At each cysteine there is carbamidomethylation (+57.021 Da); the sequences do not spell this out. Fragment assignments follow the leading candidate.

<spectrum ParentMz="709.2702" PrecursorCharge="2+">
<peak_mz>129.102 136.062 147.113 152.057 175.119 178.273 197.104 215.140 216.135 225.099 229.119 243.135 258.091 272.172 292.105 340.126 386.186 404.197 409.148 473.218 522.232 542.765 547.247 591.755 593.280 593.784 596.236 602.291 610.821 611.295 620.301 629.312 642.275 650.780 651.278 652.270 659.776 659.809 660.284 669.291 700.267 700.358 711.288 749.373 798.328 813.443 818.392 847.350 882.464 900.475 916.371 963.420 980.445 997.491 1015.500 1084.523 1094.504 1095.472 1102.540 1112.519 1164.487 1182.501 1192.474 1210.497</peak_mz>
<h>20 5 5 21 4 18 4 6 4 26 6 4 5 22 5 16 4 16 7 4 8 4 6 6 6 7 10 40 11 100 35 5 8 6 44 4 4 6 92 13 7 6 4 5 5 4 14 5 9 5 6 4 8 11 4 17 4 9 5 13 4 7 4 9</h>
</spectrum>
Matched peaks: y1-H2O at 129.10 | y1 at 147.11 | a2 at 197.10 | b2 at 225.10 | b3 at 340.13 | y3-H2O at 386.19 | y3 at 404.20 | b4-H3PO4 at 409.15 | y4-H3PO4 at 473.22 | b5-H3PO4 at 522.23 | y10-H3PO4^2 at 591.76 | precursor-H3PO4^2 at 660.28 | precursor-H2O^2 at 700.27 | y6-H3PO4 at 700.36 | b7-H3PO4 at 749.37 | y6 at 798.33 | y7-H3PO4 at 813.44 | b7 at 847.35 | b8-H3PO4 at 916.37 | y8-H3PO4 at 980.45 | y9-H3PO4 at 1095.47 | y10-H3PO4 at 1182.50
Putative IDs:
1. HSDS[+79.9663]IARS[+79.9663]PCK | 95%
Error: +0.0 ppm; Matched intensity: 34%; Order not fixed by the main ion series: H1-S2, S4-I5, A6-R7, P9-C10

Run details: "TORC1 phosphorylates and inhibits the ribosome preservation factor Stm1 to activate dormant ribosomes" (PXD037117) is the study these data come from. Species in the dataset: Saccharomyces cerevisiae and Homo sapiens. Conditions of this sample: extract: phosphopeptides (Fe(III)-IMAC enrichment). The instrument used was Orbitrap Fusion Lumos.